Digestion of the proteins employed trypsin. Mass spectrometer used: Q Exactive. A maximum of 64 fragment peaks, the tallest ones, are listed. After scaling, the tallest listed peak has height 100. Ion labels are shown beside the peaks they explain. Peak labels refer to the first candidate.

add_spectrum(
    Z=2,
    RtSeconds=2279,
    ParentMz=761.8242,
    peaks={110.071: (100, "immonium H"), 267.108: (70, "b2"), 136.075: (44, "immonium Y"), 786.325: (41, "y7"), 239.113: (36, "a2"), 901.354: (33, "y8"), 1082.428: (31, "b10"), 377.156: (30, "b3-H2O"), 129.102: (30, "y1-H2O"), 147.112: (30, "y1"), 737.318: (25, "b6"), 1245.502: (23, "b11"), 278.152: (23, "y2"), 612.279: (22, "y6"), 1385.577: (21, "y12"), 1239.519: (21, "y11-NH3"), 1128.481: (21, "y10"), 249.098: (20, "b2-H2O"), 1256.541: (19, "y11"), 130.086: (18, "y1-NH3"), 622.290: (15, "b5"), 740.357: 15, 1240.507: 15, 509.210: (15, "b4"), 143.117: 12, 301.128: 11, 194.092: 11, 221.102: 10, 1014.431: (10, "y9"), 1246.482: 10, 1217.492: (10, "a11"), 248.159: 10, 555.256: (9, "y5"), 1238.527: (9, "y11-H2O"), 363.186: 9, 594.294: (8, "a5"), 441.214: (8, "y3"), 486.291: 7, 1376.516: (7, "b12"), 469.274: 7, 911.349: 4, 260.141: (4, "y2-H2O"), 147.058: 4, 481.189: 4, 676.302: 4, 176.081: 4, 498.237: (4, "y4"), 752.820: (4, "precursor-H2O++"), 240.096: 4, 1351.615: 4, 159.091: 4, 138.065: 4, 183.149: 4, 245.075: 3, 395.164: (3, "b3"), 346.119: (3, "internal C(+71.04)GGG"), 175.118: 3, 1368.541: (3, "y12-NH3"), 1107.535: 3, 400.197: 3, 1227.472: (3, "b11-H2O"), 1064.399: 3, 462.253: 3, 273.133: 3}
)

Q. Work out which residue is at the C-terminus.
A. K, that is, lysine.

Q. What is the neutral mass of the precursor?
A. From (m/z − 1.00728) × 2 we get 1521.634 Da.

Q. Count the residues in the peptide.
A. 13 residues long.

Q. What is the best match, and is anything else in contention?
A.
* HEQNIDC(+71.04)GGGYMK	fairly confident

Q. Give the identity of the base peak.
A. The identity of the m/z 110.071 peak is immonium H: the immonium ion of histidine.